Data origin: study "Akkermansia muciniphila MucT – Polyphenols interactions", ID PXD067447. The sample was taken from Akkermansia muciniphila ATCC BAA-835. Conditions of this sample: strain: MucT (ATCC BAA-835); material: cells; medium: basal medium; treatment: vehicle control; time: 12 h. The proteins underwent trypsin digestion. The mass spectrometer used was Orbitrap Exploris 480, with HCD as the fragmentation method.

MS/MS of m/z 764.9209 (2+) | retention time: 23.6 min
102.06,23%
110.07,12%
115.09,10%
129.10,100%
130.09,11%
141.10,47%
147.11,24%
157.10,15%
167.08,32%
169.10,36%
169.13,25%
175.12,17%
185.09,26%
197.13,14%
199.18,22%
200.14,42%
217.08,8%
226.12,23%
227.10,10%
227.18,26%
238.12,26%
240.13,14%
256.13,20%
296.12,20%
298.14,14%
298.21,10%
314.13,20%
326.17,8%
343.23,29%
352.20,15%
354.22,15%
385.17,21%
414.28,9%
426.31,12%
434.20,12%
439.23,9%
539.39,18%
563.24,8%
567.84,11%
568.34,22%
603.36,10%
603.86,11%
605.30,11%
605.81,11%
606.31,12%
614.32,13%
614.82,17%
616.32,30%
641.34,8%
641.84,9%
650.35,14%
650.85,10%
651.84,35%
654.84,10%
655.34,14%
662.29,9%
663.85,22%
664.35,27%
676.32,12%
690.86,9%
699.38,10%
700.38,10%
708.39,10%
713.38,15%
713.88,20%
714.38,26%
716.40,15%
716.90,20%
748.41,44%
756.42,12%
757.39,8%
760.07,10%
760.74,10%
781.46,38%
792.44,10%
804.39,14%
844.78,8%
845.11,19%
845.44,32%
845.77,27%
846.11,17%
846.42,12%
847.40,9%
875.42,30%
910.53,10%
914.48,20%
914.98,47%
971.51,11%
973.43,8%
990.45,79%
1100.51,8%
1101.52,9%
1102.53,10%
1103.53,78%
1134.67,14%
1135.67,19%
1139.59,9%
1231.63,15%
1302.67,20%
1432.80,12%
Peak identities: 102.06 immonium E, 175.12 y1, 199.18 a2, 227.18 b2, 298.21 b3, 426.31 b4, 434.20 y4, 539.39 b5, 563.24 y5, 616.32 y11++, 651.84 y12++, 676.32 y6, 699.38 y13-H2O++, 804.39 y7, 875.42 y8, 973.43 y9-NH3, 990.45 y9, 1103.53 y10, 1231.63 y11, 1302.67 y12
Suggested sequence: LLAKIDAQLESGDR (confidence 99%)
Formula: C65H113N19O23
Theoretical neutral mass: 1527.8257 Da
Mass error: +1.0 ppm
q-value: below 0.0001
Residues the ladder does not order: S11-D13